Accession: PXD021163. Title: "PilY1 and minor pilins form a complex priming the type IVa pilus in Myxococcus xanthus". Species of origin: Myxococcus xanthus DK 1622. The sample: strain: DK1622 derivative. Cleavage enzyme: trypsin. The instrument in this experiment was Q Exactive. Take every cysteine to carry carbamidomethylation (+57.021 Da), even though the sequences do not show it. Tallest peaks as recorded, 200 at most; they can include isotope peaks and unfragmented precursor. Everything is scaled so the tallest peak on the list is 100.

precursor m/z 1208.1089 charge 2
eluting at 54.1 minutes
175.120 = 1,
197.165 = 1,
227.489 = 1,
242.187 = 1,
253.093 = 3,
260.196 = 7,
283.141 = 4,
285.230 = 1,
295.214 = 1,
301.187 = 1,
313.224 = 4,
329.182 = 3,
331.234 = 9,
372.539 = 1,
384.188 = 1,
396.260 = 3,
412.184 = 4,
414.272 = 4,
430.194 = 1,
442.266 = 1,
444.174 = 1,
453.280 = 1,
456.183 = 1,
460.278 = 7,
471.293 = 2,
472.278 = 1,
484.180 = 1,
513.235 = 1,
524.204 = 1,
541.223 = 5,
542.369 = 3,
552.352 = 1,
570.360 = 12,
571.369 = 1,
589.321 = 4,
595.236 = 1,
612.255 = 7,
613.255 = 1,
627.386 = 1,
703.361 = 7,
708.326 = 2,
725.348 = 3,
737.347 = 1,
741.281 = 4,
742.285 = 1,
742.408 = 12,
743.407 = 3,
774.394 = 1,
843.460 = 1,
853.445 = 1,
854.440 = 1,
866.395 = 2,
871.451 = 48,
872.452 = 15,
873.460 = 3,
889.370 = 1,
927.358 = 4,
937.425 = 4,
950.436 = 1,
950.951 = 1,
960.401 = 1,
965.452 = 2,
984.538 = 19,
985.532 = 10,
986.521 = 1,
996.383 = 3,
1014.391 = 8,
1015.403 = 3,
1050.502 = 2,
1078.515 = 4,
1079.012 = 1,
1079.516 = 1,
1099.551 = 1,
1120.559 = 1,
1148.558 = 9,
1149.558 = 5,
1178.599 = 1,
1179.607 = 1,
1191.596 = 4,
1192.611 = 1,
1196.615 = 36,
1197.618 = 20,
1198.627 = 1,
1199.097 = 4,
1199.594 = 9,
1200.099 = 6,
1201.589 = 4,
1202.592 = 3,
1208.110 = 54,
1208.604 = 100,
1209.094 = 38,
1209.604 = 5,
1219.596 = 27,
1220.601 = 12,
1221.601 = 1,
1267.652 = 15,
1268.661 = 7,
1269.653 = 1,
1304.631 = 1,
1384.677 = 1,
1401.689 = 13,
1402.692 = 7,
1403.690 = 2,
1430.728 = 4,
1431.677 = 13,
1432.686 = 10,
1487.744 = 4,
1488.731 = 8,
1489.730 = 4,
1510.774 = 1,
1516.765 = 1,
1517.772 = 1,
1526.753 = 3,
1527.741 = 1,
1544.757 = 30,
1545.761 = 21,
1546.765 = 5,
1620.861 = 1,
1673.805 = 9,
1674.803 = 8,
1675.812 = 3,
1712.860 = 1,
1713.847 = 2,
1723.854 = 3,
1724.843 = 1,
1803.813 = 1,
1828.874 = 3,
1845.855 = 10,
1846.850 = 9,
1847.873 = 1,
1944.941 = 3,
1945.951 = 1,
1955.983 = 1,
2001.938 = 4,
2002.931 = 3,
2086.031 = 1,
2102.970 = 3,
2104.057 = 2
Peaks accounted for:
m/z 260.196: y2 +LK
m/z 331.234: y3 +A
m/z 460.278: y4 +E
m/z 589.321: y5 +E
m/z 703.361: y6 +N
m/z 774.394: y7 +A
m/z 984.538: y9 +LP
m/z 1099.551: y10 +D
m/z 1196.615: y11 +P
m/z 1267.652: y12 +A
m/z 1430.728: y13 +Y
m/z 1487.744: y14 +G
m/z 1673.805: y16 +EG
m/z 1845.855: y18 +GD
m/z 1944.941: y19 +V
m/z 2001.938: y20 +G
m/z 2102.970: y21 +T
m/z 242.187: b2 +KL
m/z 313.224: b3 +A
m/z 414.272: b4 +T
m/z 471.293: b5 +G
m/z 570.360: b6 +V
m/z 627.386: b7 +G
m/z 742.408: b8 +D
m/z 871.451: b9 +E
m/z 1148.558: b12 +GGY
m/z 1219.596: b13 +A
m/z 1431.677: b15 +PD
m/z 1544.757: b16 +L
m/z 1712.860: b18 +PA
m/z 1078.515: b22++
m/z 442.266: y4-H2O
m/z 1178.599: y11-H2O
m/z 295.214: b3-H2O
m/z 396.260: b4-H2O
m/z 453.280: b5-H2O
m/z 552.352: b6-H2O
m/z 853.445: b9-H2O
m/z 1201.589: b13-H2O
m/z 1526.753: b16-H2O
m/z 285.230: a3
m/z 542.369: a6
m/z 843.460: a9
m/z 1120.559: a12
m/z 1191.596: a13
m/z 1403.690: a15
m/z 1516.765: a16
m/z 1199.097: parent-H2O++
m/z 1199.594: parent-NH3++
m/z 1208.110: parent++
m/z 283.141: internal-PAN
m/z 329.182: internal-ATGV
m/z 412.184: internal-PANE
m/z 444.174: internal-ANEE
m/z 541.223: internal-PANEE
m/z 571.369: b6 isotope
m/z 743.407: b8 isotope
m/z 872.452: b9 isotope
m/z 873.460: b9 2nd isotope
m/z 1079.012: b22++ isotope
m/z 1079.516: b22++ 2nd isotope
m/z 1149.558: b12 isotope
m/z 1179.607: y11-H2O isotope
m/z 1197.618: y11 isotope
m/z 1198.627: y11 2nd isotope
m/z 1200.099: parent-NH3++ isotope
m/z 1202.592: b13-H2O isotope
m/z 1208.604: parent++ isotope
m/z 1220.601: b13 isotope
m/z 1221.601: b13 2nd isotope
m/z 1268.661: y12 isotope
m/z 1269.653: y12 2nd isotope
m/z 1432.686: b15 isotope
m/z 1517.772: a16 isotope
m/z 1545.761: b16 isotope
m/z 1546.765: b16 2nd isotope
m/z 1674.803: y16 isotope
m/z 1675.812: y16 2nd isotope
m/z 1846.850: y18 isotope
m/z 1945.951: y19 isotope
m/z 2002.931: y20 isotope
Best hit: KLATGVGDEGGYAPDLPANEEALK
ID confidence: 0.99
Modifications: none; Theoretical neutral mass: 2414.1965 Da; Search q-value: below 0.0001; Protein: Enolase (eno, Q1D401); Precursor neutral mass: 2414.203 Da; Residues whose order the peaks leave open: K1-L2, L23-K24